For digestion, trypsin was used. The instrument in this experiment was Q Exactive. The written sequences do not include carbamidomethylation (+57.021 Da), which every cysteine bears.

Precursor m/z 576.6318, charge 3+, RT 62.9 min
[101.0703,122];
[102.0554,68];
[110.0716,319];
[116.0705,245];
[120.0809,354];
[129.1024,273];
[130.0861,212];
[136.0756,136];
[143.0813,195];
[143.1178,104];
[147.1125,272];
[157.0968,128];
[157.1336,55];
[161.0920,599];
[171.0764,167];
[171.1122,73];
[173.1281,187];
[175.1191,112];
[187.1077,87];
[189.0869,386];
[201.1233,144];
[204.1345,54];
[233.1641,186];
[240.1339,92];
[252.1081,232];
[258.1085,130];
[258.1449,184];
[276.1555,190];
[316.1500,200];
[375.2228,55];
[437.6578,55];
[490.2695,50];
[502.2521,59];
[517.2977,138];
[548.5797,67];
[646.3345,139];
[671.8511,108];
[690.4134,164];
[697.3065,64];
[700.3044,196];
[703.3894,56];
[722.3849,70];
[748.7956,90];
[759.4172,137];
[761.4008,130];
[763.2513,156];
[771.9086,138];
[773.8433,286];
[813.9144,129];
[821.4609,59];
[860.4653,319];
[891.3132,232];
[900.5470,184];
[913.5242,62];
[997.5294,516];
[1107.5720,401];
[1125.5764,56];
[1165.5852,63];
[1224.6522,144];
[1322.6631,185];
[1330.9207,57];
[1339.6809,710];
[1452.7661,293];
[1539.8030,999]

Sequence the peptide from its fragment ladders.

With a charge of 3+, the precursor at m/z 576.6318 amounts to 1726.874 Da as a neutral molecule.

Here is the y series, read from the C-terminus and starting from water plus a proton (19.018):
y1 147.1125: +128.0947 = K
y2 276.1555: +129.0430 = E
y3 375.2228: +99.0673 = V
y5 517.2977: +142.0749 = maybe A + A
y6 646.3345: +129.0368 = E
y7 759.4172: +113.0827 = L/I
y8 860.4653: +101.0481 = T
y9 997.5294: +137.0641 = H
y10 1125.5764: +128.0470 = Q
y11 1224.6522: +99.0758 = V
y12 1339.6809: +115.0287 = D
y13 1452.7661: +113.0852 = L/I
y14 1539.8030: +87.0369 = S
From the end of the y ladder to the whole peptide (MH+): 188.08 = maybe G + M, or S + T; order not shown

These singly charged ions give only part of the sequence: [188.08 Da]SLDVQHTLE[142.0749 Da]VEK. Each L may be isoleucine.

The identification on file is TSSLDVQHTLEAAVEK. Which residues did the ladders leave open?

TS accounts for the 188.08 gap (calc. 188.080).
AA accounts for the 142.0749 gap (calc. 142.074).
Peptide mass: 1726.874 Da (calculated).

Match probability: 99%
What each peak is: y1 = 147.1125 | y2 = 276.1555 | y3 = 375.2228 | y5 = 517.2977 | y6 = 646.3345 | y7 = 759.4172 | y8 = 860.4653 | y9 = 997.5294 | y10 = 1125.5764 | y11 = 1224.6522 | y12 = 1339.6809 | y13 = 1452.7661 | y14 = 1539.8030 | y15++ = 813.9144 | b2 = 189.0869 | y1-H2O = 129.1024 | y1-NH3 = 130.0861 | y2-H2O = 258.1449 | y9-H2O++ = 490.2695 | y10-H2O = 1107.5720 | y12-NH3 = 1322.6631 | y14-H2O++ = 761.4008 | b2-H2O = 171.0764 | b3-H2O = 258.1085 | a2 = 161.0920 | int AA = 143.0813 | int AV-CO = 143.1178 | int AV = 171.1122 | int SL-CO = 173.1281 | int SL = 201.1233 | int SLD = 316.1500 | immonium Q = 101.0703 | immonium E = 102.0554 | immonium H = 110.0716